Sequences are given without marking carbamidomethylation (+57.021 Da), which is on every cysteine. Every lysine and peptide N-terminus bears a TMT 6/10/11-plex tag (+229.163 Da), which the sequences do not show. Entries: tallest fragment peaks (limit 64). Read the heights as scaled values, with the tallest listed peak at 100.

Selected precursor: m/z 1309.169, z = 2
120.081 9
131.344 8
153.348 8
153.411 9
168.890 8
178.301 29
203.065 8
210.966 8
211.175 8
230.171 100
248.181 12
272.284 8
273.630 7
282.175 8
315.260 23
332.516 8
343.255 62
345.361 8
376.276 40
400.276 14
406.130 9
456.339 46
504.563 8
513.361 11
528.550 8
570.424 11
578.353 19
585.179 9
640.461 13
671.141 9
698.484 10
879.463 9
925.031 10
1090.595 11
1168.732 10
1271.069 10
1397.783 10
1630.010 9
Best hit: LLLAGYDDFNCNIWDAMK
ID confidence: 0.90
Alternative assignments: nothing close
PTMs: only the fixed ones; Bonds covered: 7 of 17; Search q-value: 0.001; Source protein: Guanine nucleotide-binding protein G(I)/G(S)/G(T) subunit beta-2 (Gnb2, P62880); Protein positions: 284-301; Taxon: Mus musculus; Measured neutral mass: 2616.323 Da
Labelled peaks: 120.081: immonium F, 230.171: whole tag, 315.260: a1, 343.255: b1, 376.276: y1, 456.339: b2, 578.353: y3, 640.461: b4, 879.463: y5, 1090.595: b8

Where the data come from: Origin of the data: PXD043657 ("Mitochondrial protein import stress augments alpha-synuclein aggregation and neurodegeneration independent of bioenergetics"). The sample material stems from Mus musculus. Sample conditions: material: spinal cord, Triton X-100 insoluble fraction; extract: 0.5% Triton X-100 insoluble fraction. Digestion enzyme: trypsin. Analysis was carried out on Orbitrap Fusion Lumos.